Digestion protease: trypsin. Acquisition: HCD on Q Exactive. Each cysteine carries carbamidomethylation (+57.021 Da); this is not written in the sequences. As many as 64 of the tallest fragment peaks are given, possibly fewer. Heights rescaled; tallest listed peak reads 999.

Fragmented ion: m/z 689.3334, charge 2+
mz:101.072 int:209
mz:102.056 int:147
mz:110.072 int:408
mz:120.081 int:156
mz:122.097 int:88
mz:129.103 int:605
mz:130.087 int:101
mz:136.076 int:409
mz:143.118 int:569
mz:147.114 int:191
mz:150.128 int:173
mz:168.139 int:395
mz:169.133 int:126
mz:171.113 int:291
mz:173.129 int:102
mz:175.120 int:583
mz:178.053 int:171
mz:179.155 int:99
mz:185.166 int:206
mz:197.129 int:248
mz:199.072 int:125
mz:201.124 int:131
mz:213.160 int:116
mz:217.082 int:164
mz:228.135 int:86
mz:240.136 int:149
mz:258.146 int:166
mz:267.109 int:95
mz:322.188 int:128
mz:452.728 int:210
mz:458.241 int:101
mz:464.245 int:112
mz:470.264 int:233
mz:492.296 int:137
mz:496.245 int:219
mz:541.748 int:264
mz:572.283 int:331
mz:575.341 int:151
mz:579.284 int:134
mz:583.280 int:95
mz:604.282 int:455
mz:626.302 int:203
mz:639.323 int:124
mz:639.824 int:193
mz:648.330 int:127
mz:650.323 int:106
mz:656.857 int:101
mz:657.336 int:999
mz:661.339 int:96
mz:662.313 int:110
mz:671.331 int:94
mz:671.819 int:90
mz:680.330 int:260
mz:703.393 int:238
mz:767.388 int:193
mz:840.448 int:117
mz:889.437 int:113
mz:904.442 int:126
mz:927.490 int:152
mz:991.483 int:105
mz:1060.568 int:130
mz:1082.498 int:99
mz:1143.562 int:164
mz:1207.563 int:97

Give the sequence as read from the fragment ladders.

Converting the precursor at m/z 689.3334 (2+) to neutral mass gives 1376.652 Da.

y series, read from the C-terminus, starting from water plus a proton (19.018):
y1 175.120: +156.102 = R
y2 322.188: +147.068 = F
y4 492.296: +170.108 = a gap consistent with A + V, or G + L/I
y5 639.323: +147.027 = M(+15.99)
y6 767.388: +128.065 = Q
y7 904.442: +137.054 = H
y8 991.483: +87.041 = S
y10 1207.563: +216.080 = a gap consistent with D + T, or E + S
What remains between the final y ion and the whole peptide (MH+)? 170.10 = a gap consistent with A + V, or G + L/I

b ladder from the N-terminus, baseline proton = 1.007:
b2 171.113: +170.106 = a gap consistent with A + V, or G + L/I
b3 258.146: +87.033 = S

b 258.146 plus y 991.483 differs from the neutral mass plus two protons by 129.04 = E

So far the sequence reads <gap 170.106>SESHQM[Oxidation]<gap 170.108>FR, with masses in place of the unread parts.

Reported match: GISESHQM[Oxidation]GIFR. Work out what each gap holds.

170.106 = GI (calculated 170.106)
170.108 = GI (calculated 170.106)
The peptide's calculated mass is 1376.651 Da.

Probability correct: 99%
Fragment annotation: 657.336 = precursor-CH4SO²⁺, 175.120 = y1, 143.118 = a2, 604.282 = y10²⁺, 110.072 = Imm-H, 572.283 = y10-CH4SO²⁺, 171.113 = b2, 680.330 = precursor-H2O²⁺, 703.393 = y6-CH4SO, 496.245 = y8²⁺, 452.728 = y7²⁺, 101.072 = Imm-Q, 767.388 = y6, 258.146 = b3, 1143.562 = y10-CH4SO, 120.081 = Imm-F, 240.136 = b3-H2O, 102.056 = Imm-E, 492.296 = y4, 322.188 = y2, 904.442 = y7, 639.323 = y5, 840.448 = y7-CH4SO, 464.245 = y8-CH4SO²⁺, 991.483 = y8, 1207.563 = y10